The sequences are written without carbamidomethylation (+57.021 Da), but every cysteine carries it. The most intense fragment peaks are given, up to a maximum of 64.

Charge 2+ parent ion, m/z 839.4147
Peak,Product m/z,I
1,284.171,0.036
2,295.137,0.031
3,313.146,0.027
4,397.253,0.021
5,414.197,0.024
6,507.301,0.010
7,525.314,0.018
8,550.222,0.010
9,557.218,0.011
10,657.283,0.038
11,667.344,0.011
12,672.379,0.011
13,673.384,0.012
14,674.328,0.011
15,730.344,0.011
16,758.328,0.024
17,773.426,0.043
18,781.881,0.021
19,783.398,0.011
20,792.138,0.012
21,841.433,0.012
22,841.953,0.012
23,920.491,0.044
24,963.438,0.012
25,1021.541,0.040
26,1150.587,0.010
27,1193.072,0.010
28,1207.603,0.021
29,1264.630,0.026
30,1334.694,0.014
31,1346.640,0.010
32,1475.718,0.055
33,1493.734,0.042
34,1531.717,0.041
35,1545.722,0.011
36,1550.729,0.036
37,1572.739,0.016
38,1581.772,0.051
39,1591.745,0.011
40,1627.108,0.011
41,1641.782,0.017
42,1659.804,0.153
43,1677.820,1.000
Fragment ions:
- y2+ +HK, 284.171
- y3+ +I, 397.253
- y4+ +Q, 525.314
- y5+ +F, 672.379
- y6+ +T, 773.426
- y7+ +F, 920.491
- y8+ +T, 1021.541
- y9+ +E, 1150.587
- y10+ +G, 1207.603
- y11+ +G, 1264.630
- y13+ +QT, 1493.734
- b3+ +PSQ, 313.146
- b4+ +T, 414.197
- b7+ +GGE, 657.283
- b8+ +T, 758.328
- b14+, 1531.717
- y4-H2O+, 507.301
- y12-H2O++, 674.328
- y13-H2O+, 1475.718
- y14-H2O++, 781.881
- b3-H2O+, 295.137
- p+, 1677.820
Call: PSQTGGETFTFQIHK
How sure: 99%
Calculated monoisotopic mass: 1676.8158 Da
Intensity explained: 78%
Cleavages seen: 13 of 14
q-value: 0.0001
Protein's organism: Mus musculus
Order not fixed by the main ion series: P1-S2

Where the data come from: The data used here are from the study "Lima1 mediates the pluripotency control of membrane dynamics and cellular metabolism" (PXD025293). organism=Mus musculus. Recorded for this sample: treatment: proximity-dependent biotinylation of Lima1 interactors; extract: anti-biotin antibody enrichment of biotinylated peptides. The sample was digested using trypsin. The measurements were made on timsTOF Pro. Processing: isotope clusters collapsed and converted to charge 1; other peaks left as measured.